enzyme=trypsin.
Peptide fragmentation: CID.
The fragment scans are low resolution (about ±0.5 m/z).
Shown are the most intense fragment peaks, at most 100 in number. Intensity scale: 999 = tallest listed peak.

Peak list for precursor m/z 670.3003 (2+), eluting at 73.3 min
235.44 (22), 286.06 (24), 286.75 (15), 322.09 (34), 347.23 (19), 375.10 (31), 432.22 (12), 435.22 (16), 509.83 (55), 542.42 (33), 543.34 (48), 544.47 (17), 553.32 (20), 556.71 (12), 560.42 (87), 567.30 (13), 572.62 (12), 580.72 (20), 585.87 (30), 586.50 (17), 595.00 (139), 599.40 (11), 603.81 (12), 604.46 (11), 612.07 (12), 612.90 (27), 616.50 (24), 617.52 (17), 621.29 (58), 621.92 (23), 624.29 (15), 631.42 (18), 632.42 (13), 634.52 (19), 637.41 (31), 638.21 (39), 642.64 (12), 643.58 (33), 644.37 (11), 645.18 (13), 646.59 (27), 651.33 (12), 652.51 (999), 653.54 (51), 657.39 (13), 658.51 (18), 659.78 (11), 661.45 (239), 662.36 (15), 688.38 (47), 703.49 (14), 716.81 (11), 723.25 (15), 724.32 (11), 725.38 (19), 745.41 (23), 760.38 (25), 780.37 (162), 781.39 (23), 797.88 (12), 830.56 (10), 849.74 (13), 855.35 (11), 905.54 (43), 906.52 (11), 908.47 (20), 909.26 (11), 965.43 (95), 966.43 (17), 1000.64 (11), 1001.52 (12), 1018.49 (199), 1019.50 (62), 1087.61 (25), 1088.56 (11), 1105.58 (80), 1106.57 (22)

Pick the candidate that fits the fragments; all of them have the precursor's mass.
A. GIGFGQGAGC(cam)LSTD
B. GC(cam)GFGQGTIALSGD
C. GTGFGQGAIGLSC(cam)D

It is A, GIGFGQGAGC(cam)LSTD. b and y ions with a match: 18 for A, 0 for B and 0 for C.

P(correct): 0.99
Labelled peaks: {"322.09": "y3", "595.00": "y5", "652.51": "y6", "780.37": "y8", "908.47": "y9", "965.43": "y10", "375.10": "b4", "560.42": "b6", "688.38": "b8", "745.41": "b9", "905.54": "b10", "1018.49": "b11", "1105.58": "b12", "542.42": "b6-H2O", "543.34": "b6-NH3", "1087.61": "b12-H2O", "661.45": "parent-H2O 2+", "544.47": "b6-NH3 iso1", "653.54": "y6 iso1", "781.39": "y8 iso1", "906.52": "b10 iso1", "966.43": "y10 iso1", "1019.50": "b11 iso1", "1106.57": "b12 iso1"}